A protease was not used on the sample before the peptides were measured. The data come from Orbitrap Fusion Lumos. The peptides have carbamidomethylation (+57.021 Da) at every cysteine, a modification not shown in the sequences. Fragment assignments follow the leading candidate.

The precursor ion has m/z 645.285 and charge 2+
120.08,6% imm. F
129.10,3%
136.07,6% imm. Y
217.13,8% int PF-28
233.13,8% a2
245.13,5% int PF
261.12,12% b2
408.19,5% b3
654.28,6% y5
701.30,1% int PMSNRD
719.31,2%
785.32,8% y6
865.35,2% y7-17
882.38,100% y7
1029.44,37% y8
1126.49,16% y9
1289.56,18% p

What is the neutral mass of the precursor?
Taking the proton mass 1.00728 off the m/z and then multiplying by 2 gives 1288.555 Da.

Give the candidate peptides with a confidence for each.
YPFPMSNRDY, 0.99

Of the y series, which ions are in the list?
y5, y6, y7, y8 and y9.